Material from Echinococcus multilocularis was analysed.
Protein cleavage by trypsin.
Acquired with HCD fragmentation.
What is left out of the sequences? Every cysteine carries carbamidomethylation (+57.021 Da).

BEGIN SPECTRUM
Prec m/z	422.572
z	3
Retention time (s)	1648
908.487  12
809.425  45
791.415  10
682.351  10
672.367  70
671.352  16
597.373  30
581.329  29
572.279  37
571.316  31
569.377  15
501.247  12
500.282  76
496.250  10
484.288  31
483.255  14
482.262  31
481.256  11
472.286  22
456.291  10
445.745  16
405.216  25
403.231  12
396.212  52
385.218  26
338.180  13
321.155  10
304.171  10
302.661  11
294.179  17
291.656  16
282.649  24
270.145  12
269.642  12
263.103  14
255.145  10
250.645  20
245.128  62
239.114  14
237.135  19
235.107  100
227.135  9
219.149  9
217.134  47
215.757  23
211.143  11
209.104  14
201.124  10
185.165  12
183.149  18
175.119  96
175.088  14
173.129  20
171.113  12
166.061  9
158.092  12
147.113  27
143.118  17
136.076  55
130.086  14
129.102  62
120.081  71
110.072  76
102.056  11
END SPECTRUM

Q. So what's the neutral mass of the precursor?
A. The calculation (m/z − 1.00728) × 3 returns 1264.694 Da.

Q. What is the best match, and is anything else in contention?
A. IPFVHTAPIDR - confident

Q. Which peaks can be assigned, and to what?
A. y1 = 175.119, y3 = 403.231, y4 = 500.282, y4^2+ = 250.645, y5 = 571.316, y6 = 672.367, y7 = 809.425, y7^2+ = 405.216, y8 = 908.487, b2 = 211.143, y1-NH3 = 158.092, y3-H2O = 385.218, y4-NH3 = 483.255, y7-H2O = 791.415, y7-H2O^2+ = 396.212, y8-H2O^2+ = 445.745, a2 = 183.149, internal PF-CO = 217.134, internal VH = 237.135, internal HT = 239.114, internal PF = 245.128, internal TAP = 270.145, internal VHT = 338.180, internal PFVH = 481.256, immonium H = 110.072, immonium F = 120.081

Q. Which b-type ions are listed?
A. b2.